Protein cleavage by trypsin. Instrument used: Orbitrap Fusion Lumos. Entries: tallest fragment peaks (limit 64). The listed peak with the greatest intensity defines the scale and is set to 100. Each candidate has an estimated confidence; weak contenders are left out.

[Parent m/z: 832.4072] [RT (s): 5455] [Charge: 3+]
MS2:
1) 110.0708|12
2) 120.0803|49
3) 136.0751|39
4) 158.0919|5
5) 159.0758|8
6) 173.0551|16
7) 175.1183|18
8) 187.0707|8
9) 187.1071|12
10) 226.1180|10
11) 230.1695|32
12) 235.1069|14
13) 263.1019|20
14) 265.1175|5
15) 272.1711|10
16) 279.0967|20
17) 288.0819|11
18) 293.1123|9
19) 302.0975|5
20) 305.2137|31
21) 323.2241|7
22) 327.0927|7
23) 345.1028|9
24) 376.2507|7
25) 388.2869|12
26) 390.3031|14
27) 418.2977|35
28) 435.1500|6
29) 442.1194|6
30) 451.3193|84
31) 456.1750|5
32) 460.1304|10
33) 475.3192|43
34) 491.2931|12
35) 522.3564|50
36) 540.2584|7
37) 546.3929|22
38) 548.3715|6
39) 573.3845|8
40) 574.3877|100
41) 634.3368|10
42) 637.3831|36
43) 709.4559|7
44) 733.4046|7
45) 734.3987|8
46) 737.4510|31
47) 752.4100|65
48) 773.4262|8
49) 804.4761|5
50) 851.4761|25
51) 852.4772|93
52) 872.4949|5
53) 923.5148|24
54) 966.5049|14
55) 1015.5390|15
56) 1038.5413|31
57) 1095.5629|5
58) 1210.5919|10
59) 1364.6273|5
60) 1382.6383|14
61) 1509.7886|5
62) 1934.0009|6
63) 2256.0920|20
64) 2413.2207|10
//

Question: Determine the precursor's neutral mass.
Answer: The m/z less the proton mass (1.00728), all multiplied by 3, is 2494.200 Da.

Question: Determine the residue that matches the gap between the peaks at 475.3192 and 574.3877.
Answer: Subtraction gives 99.0685, which matches the residue mass of valine (V) (99.0684).

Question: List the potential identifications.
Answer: (+304.21)-LGVYDADGDGDFDVDDAK(+304.21)
Confidence: 99%

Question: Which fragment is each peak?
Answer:
mz,ion
120.0803,imm. F
136.0751,imm. Y
159.0758,internal-DA-CO
173.0551,internal-DG
187.0707,internal-DA
235.1069,internal-DF-CO
263.1019,internal-DF
279.0967,internal-YD
288.0819,internal-DGD
302.0975,internal-DAD
305.2137,intact tag
345.1028,internal-DGDG
390.3031,a1
418.2977,b1
435.1500,internal-DGDF
451.3193,y1
475.3192,b2
522.3564,y2
546.3929,a3
574.3877,b3
637.3831,y3
709.4559,a4
734.3987,y4-H2O
737.4510,b4
752.4100,y4
851.4761,y5
852.4772,b5
923.5148,b6
966.5049,y6
1038.5413,b7
1095.5629,b8
1210.5919,b9
1364.6273,b11-H2O
1382.6383,b11